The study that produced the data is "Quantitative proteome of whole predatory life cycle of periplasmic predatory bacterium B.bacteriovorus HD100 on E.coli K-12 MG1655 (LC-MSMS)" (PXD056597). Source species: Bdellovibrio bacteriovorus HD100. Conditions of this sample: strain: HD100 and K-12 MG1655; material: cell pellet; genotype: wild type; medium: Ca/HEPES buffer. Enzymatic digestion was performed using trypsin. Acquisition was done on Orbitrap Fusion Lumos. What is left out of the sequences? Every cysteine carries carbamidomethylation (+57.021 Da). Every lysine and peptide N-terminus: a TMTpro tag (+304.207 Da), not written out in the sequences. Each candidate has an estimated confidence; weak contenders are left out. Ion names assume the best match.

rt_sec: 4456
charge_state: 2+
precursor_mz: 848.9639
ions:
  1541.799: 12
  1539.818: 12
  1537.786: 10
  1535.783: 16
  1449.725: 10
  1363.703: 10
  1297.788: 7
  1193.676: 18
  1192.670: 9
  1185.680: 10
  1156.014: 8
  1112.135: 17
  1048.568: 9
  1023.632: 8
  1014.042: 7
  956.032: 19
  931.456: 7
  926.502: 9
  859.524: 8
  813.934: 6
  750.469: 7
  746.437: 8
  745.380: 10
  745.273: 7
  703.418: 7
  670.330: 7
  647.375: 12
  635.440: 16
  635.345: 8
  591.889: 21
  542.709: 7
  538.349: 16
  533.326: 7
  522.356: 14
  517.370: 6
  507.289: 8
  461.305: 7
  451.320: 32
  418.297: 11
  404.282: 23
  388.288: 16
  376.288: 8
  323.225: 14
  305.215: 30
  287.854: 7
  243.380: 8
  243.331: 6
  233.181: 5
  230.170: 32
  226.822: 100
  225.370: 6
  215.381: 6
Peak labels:
451.320 y(1)
538.349 y(2)
926.502 y(5)
404.282 b(1)
461.305 b(2)
931.456 b(5)
376.288 a(1)
305.215 cleaved tag
Peptide: VGYFCLDSK (high, 90%)
Modified residues: only the fixed ones | Formula: C65[13C]14H123N13[15N]4O21S | Error: -1.1 ppm | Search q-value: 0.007 | Protein match: Glutamine--tRNA ligase (glnS, Q6MN89) | Protein positions: 537-545 | Neutral mass: 1695.913 Da